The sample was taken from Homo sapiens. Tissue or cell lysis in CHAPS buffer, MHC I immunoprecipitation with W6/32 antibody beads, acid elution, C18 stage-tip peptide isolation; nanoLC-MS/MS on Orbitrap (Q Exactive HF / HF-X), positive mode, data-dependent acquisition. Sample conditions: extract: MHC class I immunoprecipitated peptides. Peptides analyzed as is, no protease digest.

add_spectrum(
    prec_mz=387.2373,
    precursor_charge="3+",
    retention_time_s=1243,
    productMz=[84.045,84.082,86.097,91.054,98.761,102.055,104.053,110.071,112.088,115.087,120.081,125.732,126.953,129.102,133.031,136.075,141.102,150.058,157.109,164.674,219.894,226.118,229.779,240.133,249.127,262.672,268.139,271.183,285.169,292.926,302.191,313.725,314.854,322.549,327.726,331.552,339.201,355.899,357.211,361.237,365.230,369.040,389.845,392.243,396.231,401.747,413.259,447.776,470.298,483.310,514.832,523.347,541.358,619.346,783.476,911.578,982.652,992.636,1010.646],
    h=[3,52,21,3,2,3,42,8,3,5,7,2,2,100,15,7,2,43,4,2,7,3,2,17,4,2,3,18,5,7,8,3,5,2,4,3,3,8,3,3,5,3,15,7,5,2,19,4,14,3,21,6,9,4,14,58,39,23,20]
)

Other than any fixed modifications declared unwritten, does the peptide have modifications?
None.

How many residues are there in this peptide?
9 residues.

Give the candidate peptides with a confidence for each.
1. RQKKLEKVM (0.99)

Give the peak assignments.
imm(E-H2O)	84.045
imm(K-NH3)	84.082
imm(L/I)	86.097
imm(E)	102.055
imm(M)	104.053
imm(R-NH3)	112.088
y1	150.058
y2	249.127
b4-NH3^2+	262.672
b2-NH3	268.139
b4^2+	271.183
b2	285.169
b5^2+	327.726
int EKV-H2O	339.201
int EKV	357.211
b6^2+	392.243
b3-NH3	396.231
b3	413.259
b7-NH3^2+	447.776
int LEKV	470.298
b4-H2O	523.347
b4	541.358
y5	619.346
b6	783.476
b7	911.578
a8	982.652
b8-H2O	992.636
b8	1010.646

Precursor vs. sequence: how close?
The expected m/z is 387.2375, making the error -0.5 ppm.

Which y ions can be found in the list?
y1, y2 and y5.

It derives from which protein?
Serine/threonine-protein kinase 38 (STK38, Q15208), residues 44 to 52.

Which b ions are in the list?
b2, b3, b4, b5, b6, b7 and b8.